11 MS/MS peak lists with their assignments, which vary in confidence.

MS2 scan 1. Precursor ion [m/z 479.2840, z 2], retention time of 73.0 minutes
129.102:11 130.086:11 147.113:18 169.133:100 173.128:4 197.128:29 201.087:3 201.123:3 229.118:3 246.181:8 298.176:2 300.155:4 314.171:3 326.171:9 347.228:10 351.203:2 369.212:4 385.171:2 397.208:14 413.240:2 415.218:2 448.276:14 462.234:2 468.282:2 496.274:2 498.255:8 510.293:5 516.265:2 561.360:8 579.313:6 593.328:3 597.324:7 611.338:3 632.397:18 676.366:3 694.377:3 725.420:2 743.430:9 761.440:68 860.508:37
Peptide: AITEPVTVK [0.75]
Fragment assignments: 129.10 y1-H2O, 130.09 y1-NH3, 147.11 y1, 246.18 y2, 347.23 y3, 397.21 b4-H2O, 415.22 b4, 593.33 b6-H2O, 611.34 b6, 694.38 b7-H2O

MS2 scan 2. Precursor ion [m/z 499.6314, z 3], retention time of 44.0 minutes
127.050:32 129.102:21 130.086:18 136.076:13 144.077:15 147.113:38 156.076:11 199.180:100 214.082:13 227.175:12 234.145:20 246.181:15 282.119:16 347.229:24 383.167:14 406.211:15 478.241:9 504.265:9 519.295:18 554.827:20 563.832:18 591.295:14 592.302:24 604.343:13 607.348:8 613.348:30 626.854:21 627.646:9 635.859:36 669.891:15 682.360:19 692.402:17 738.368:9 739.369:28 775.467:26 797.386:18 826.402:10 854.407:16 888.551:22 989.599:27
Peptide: LIGSHTISK[+114.0429]VTVK [0.99]
Fragment assignments: 129.10 y1-H2O, 130.09 y1-NH3, 147.11 y1, 199.18 a2, 227.18 b2, 246.18 y2, 282.12 internal GSH, 347.23 y3, 383.17 internal GSHT, 554.83 y9-H2O^2, 563.83 y9^2, 607.35 y10^2, 626.85 y11-H2O^2, 635.86 y11^2, 692.40 y12^2, 775.47 y6, 888.55 y7, 989.60 y8

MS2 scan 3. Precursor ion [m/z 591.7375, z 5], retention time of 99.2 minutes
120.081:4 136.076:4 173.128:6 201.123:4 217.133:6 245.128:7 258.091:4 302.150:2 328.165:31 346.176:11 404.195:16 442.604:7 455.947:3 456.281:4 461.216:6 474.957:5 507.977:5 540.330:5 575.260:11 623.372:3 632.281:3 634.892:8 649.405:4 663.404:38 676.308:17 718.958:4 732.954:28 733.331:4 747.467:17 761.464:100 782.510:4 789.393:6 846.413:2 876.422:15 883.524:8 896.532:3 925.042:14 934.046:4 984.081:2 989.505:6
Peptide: RK[+114.0429]LTLTRLASAPVPFTVLSLTGNPC[+57.0215]K [0.90]
Fragment assignments: 120.08 imm. F, 173.13 internal TV-CO, 201.12 internal TV, 217.13 internal PF-CO, 245.13 internal PF, 258.09 internal PC[+57.0215], 328.17 internal PFT-H2O, 346.18 internal PFT, 404.20 y3, 442.60 b11^3, 474.96 b12^3, 507.98 b13^3, 540.33 b14^3, 575.26 y5, 663.40 b11^2, 676.31 y6, 761.46 b13^2, 789.39 y7, 876.42 y8, 883.52 b15^2, 925.04 b16-H2O^2, 934.05 b16^2, 989.51 y9

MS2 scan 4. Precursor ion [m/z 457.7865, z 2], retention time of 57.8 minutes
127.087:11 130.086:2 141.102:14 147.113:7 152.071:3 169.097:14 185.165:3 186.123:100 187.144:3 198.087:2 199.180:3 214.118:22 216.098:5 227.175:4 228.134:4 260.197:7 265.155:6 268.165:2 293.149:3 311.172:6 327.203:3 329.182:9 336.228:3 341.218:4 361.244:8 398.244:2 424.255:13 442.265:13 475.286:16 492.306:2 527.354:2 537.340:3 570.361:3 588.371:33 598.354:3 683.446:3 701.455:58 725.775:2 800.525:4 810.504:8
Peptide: NVILNTIK [0.99]
Fragment assignments: 130.09 y1-NH3, 147.11 y1, 186.12 a2, 198.09 internal NT-H2O, 199.18 internal IL-CO, 214.12 b2, 216.10 internal NT, 227.18 internal IL, 228.13 internal LN, 260.20 y2, 311.17 internal LNT-H2O, 327.20 b3, 329.18 internal LNT, 341.22 internal ILN, 361.24 y3, 442.27 internal ILNT, 475.29 y4, 570.36 y5-H2O, 588.37 y5, 683.45 y6-H2O, 701.46 y6, 800.53 y7

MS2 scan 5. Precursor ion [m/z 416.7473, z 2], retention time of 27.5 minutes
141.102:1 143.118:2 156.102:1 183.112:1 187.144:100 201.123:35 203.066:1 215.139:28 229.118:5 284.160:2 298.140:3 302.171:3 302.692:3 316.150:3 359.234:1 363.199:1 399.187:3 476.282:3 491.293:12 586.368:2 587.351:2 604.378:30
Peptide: DILSRTK [0.80]
Fragment assignments: 201.12 a2, 229.12 b2, 302.69 y5^2, 359.23 y6^2, 491.29 y4, 586.37 y5-H2O, 587.35 y5-NH3, 604.38 y5

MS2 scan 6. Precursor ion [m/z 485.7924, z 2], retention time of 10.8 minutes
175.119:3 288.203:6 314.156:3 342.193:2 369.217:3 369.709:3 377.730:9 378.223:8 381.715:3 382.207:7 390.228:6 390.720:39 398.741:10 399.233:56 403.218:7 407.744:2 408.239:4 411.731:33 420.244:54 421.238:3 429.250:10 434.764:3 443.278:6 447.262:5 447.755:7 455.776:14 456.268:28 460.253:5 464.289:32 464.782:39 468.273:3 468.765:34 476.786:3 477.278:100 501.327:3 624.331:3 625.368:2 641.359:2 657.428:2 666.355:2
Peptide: no peptide assigned

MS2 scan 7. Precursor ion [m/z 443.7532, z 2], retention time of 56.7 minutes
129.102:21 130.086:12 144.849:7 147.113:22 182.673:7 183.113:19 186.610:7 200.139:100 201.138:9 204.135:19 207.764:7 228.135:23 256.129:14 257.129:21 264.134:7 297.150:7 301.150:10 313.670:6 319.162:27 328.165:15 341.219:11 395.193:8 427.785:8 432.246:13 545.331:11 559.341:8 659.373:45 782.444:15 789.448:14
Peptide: NINLLDGK [0.95]
Fragment assignments: 129.10 y1-H2O, 130.09 y1-NH3, 147.11 y1, 200.14 a2, 204.14 y2, 228.14 b2, 301.15 y3-H2O, 319.16 y3, 341.22 internal INL, 432.25 y4, 545.33 y5, 659.37 y6

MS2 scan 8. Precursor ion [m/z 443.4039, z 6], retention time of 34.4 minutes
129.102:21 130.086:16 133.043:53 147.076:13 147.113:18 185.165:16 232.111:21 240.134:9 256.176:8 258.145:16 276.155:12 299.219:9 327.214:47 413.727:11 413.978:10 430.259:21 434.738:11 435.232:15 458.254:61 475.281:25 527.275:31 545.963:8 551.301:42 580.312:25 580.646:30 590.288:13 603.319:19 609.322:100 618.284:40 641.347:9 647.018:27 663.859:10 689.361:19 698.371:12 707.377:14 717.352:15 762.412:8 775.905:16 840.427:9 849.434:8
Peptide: RVAMC[+57.0215]VLSSPHGRRQHLAVSHEK [0.90]
Fragment assignments: 129.10 y1-H2O, 130.09 y1-NH3, 133.04 imm. C(cam), 147.11 y1, 256.18 b2, 258.15 y2-H2O, 276.16 y2, 299.22 a3, 327.21 b3, 430.26 a4, 458.25 b4, 551.30 y14^3, 580.31 y15^3, 580.65 y15^3 13C, 590.29 a5, 609.32 y16^3, 618.28 b5, 647.02 y17^3, 689.36 a6, 717.35 b6

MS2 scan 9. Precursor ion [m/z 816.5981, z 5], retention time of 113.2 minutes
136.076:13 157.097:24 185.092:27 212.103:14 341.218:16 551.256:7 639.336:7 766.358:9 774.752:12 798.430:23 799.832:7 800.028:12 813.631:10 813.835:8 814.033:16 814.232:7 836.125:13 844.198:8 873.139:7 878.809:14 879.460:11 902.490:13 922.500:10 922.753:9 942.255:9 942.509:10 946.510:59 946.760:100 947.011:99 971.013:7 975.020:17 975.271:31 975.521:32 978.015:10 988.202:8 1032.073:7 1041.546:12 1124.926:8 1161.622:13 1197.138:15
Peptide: VNHNGVVDEHVLNDTSINAERYLYFYHIIEDFDK [0.60]
Fragment assignments: 136.08 imm. Y, 551.26 b10^2, 766.36 y6, 879.46 y7

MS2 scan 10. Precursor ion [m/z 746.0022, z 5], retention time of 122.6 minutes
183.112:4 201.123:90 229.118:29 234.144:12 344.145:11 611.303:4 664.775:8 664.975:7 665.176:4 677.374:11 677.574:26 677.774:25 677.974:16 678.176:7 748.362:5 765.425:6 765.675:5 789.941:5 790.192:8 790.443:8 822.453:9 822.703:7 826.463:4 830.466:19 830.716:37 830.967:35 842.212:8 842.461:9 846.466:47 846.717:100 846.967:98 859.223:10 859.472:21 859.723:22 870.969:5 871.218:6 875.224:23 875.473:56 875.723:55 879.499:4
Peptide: DLDPEVFQRLVITARSIAIM[+15.9949]RPNNLVHFTESK [0.60]
Fragment assignments: 201.12 a2, 229.12 b2, 234.14 y2, 344.15 b3, 611.30 y5, 677.37 y29^5, 677.57 y29^5 13C, 677.77 y29^5 13C2, 677.97 y29^5 13C3, 748.36 y6

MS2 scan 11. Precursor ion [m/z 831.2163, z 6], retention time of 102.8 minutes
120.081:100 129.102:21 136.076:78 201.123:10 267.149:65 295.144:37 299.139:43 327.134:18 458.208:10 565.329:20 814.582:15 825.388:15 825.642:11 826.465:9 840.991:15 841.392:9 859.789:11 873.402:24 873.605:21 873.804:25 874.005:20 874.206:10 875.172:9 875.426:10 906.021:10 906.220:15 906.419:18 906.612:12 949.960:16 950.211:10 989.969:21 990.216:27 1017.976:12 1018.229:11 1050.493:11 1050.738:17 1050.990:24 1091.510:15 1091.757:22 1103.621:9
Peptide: FFYYYDQC[+57.0215]ADIAKPDRLPDDDGAC[+57.0215]C[+57.0215]HHFIFDAQRIIQC[+57.0215]IK [0.60]
Fragment assignments: 120.08 imm. F, 129.10 y1-H2O, 136.08 imm. Y, 267.15 a2, 295.14 b2, 458.21 b3, 565.33 y9^2, 826.47 y13^2

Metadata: Protein digestion was performed with trypsin. The instrument was Orbitrap Exploris 480, and the fragmentation method was HCD.